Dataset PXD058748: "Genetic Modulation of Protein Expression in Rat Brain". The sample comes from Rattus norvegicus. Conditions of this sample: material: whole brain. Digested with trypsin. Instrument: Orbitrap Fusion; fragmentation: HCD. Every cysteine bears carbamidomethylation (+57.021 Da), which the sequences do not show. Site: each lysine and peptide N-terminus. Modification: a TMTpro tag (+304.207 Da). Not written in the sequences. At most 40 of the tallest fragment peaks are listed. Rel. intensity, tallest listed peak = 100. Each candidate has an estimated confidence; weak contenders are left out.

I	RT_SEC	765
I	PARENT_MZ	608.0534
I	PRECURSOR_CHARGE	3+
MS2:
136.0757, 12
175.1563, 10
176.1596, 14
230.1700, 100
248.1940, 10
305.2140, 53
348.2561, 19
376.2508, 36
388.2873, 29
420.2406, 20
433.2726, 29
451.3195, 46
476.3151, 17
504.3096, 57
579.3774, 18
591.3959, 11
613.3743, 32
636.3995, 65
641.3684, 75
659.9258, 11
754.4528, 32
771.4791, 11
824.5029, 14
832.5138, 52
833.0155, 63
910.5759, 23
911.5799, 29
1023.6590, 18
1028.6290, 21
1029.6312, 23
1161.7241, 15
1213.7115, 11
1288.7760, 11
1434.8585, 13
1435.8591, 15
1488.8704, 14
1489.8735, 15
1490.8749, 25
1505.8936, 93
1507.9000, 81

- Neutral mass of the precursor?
  With 1.00728 as the proton mass, (m/z − 1.00728) × 3 = 1821.138 Da.

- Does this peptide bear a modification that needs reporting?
  Modifications to report: none.

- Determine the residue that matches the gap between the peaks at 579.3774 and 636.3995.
  A residue mass of 57.0215, that of glycine (G), matches the observed gap of 57.0221.

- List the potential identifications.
  AGAHLKGGAK
Probability correct: 0.99

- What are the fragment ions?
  [(305.2140, "cleaved tag"), (348.2561, "a(1)+"), (376.2508, "b(1)+"), (433.2726, "b(2)+"), (451.3195, "y(1)+"), (476.3151, "a(3)+"), (504.3096, "b(3)+"), (579.3774, "y(3)+"), (591.3959, "y(6)++"), (613.3743, "a(4)+"), (636.3995, "y(4)+"), (641.3684, "b(4)+"), (659.9258, "y(7)++"), (754.4528, "b(5)+"), (911.5799, "precursor++")]

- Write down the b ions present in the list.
  b1, b2, b3, b4 and b5.

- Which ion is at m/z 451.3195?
  For m/z 451.3195, the assignment is y(1)+: the last residue (K), charge 1+.